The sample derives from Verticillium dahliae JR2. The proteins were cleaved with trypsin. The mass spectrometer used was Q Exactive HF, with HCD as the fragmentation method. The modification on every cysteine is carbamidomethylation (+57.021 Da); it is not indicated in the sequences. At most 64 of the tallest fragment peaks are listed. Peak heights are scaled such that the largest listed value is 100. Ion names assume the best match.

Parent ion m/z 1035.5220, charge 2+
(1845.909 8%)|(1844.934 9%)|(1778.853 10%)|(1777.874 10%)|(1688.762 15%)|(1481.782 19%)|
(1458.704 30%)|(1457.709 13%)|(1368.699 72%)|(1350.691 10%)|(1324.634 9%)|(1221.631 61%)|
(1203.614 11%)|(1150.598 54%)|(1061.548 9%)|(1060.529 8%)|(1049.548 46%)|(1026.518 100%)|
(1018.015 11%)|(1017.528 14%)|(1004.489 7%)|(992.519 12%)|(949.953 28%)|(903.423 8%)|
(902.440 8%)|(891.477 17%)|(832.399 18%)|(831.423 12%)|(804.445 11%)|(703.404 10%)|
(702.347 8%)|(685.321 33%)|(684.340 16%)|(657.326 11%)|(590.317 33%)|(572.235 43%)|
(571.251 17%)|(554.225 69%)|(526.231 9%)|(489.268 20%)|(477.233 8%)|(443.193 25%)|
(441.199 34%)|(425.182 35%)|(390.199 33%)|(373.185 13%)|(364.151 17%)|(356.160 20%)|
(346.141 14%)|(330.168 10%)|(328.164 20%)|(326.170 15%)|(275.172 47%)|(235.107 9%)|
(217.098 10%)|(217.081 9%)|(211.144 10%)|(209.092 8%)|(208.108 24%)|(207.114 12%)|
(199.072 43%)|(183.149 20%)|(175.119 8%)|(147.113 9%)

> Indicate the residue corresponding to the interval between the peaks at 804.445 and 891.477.
Gap: 87.032 | Match: serine (S) | Residue mass: 87.032

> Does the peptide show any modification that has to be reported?
No.

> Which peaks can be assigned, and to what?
{"147.113": "y1+ +K", "275.172": "y3+ +GA", "390.199": "y4+ +D", "489.268": "y5+ +V", "590.317": "y6+ +T", "703.404": "y7+ +L", "804.445": "y8+ +T", "891.477": "y9+ +S", "992.519": "y10+ +T", "1049.548": "y11+ +G", "1150.598": "y12+ +T", "1221.631": "y13+ +A", "1368.699": "y14+ +F", "1481.782": "y15+ +I", "1844.934": "y18+ +FSE", "373.185": "b3+ +QPF", "702.347": "b6+ +SEI", "1203.614": "y13-H2O+", "1350.691": "y14-H2O+", "208.108": "b2-H2O+", "209.092": "b2-NH3+", "356.160": "b3-NH3+", "443.193": "b4-NH3+", "571.251": "b5-H2O+", "572.235": "b5-NH3+", "684.340": "b6-H2O+", "685.321": "b6-NH3+", "902.440": "b8-H2O+", "903.423": "b8-NH3+", "1777.874": "b17-H2O+", "1778.853": "b17-NH3+", "1026.518": "parent-H2O++", "199.072": "int. SE-H2O", "207.114": "int. FS-CO", "217.081": "int. SE", "217.098": "int. FS-H2O", "235.107": "int. FS", "330.168": "int. SEI", "346.141": "int. FSE-H2O", "364.151": "int. FSE", "477.233": "int. FSEI"}

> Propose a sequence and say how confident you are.
QPFSEIFATGTSTLTVDGAK
P(correct): 0.99

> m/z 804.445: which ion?
Peak at m/z 804.445, assigned y8+: the last 8 residues (TLTVDGAK), charge 1+.

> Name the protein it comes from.
Peptide hydrolase (BJF96_g2107, A0A2J8CBT3), residues 86 to 105.

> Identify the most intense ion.
The ion at m/z 1026.518 is parent-H2O++, corresponding to the whole peptide after loss of water.